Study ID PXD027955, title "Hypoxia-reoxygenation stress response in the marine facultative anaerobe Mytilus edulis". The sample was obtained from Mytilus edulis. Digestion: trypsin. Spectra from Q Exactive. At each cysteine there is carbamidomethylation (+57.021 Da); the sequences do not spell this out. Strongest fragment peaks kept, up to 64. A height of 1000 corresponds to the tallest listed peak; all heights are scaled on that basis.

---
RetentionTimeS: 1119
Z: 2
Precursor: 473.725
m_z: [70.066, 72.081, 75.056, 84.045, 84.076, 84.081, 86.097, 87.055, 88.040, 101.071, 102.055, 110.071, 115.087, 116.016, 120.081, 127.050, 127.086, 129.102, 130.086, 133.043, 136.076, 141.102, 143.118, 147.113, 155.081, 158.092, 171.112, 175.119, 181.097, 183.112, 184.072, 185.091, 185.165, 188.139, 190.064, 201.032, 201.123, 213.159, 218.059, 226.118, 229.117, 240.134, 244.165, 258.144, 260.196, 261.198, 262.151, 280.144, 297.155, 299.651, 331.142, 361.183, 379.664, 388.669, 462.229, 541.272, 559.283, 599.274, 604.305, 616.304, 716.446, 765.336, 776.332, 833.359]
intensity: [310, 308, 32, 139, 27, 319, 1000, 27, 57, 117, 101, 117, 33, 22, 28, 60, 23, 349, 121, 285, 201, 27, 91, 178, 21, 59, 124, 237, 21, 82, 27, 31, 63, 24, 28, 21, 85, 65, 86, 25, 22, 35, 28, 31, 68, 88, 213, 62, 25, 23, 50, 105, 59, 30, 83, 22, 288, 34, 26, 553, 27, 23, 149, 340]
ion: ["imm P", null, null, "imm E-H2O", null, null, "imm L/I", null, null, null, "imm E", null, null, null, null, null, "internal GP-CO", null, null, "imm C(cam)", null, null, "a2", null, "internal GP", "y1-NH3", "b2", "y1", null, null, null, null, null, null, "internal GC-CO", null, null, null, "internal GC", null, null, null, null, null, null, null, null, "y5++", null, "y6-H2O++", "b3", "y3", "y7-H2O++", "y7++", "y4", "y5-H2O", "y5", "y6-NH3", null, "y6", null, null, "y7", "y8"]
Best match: LGCGPTGER - 0.99
PTMs: only the fixed ones
Calculated mass: 945.4338 Da
Cleavages seen: 7 of 8
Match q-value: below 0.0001
Species: Mytilus edulis
Neutral mass: 945.435 Da